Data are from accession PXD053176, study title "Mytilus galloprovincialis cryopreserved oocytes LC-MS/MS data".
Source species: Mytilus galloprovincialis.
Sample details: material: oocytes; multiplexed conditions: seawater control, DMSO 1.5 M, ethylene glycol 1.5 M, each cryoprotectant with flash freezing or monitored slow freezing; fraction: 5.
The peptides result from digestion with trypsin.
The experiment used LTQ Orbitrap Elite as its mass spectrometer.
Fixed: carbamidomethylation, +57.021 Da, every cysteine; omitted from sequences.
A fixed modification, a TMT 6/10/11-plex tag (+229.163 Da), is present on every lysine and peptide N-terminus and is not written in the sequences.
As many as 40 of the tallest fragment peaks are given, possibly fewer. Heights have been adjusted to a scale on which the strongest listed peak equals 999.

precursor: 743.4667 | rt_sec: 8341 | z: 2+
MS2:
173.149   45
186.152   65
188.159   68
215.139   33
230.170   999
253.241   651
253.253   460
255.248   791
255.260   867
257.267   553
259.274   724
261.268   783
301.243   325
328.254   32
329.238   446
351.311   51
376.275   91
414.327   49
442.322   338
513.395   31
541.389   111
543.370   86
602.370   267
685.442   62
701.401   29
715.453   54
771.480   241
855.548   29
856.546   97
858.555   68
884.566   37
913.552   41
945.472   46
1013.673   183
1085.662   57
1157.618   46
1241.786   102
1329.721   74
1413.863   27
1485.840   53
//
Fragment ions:
cleaved tag	230.170
a(1)	301.243
b(1)	329.238
y(1)	376.275
a(2)	414.327
b(2)	442.322
b(3)	543.370
y(3)	602.370
y(4)	715.453
b(5)	771.480
b(6)	884.566
Call: VITIDIPEK
P(correct): 0.99
Chemical formula: C63[13C]8H122N12[15N]2O19 | Precursor error: -2.1 ppm | Matched intensity: 32% | Bond coverage: 6 of 8 | Source protein: Vitelline envelope sperm lysin receptor C-terminal domain-containing protein (MGAL_10B057435, A0A8B6HQ57) | Protein's organism: Mytilus galloprovincialis | Order taken from the database: I4-D5, P7-E8